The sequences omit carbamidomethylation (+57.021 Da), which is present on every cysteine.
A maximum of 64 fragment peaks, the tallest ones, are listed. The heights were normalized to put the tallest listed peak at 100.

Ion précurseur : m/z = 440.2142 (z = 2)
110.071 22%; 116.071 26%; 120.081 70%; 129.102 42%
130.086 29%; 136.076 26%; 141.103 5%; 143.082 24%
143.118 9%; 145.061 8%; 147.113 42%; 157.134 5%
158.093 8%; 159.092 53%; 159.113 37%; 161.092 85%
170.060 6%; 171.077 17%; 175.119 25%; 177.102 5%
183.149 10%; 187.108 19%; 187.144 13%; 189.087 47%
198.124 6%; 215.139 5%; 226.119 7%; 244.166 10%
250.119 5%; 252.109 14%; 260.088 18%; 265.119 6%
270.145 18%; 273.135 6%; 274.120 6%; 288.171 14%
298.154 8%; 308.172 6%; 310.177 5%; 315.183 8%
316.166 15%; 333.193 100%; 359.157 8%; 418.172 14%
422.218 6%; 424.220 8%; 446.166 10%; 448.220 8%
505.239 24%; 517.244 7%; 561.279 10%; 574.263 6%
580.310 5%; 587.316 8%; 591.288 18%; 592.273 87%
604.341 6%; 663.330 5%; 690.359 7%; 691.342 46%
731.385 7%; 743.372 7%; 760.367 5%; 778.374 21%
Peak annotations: 147.113 is y(1), 333.193 is y(2), 448.220 is y(3), 505.239 is y(4), 592.273 is y(5), 691.342 is y(6), 778.374 is y(7), 189.087 is b(2), 129.102 is y(1)-H2O, 130.086 is y(1)-NH3, 315.183 is y(2)-H2O, 316.166 is y(2)-NH3, 574.263 is y(5)-H2O, 760.367 is y(7)-H2O, 171.077 is b(2)-H2O, 270.145 is b(3)-H2O, 161.092 is a(2), 145.061 is internal SG, 159.113 is internal SV-CO, 187.108 is internal SV, 260.088 is internal SGN(deam), 359.157 is internal VSGN(deam), 446.166 is internal SGN(deam)W, 159.092 is immonium W
Hits: {"TSVSGN(deam)WK": 0.99}
PTMs: deamidation on N6
Chemical formula: C38H58N10O14
Calculated mass: 878.4134 Da
Share of listed intensity explained: 62%
Backbone bonds with an ion: 7 of 7
Organism: Homo sapiens

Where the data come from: Sample species: Homo sapiens. The sample: clinical group: histologically normal; time: adult; material: frontal cortex; extract: SDS-PAGE gel protein fractionation; method: gel fractionation, LTQ Orbitrap Elite; fraction: 10. Protein cleavage by trypsin. Method used for fragmentation: HCD.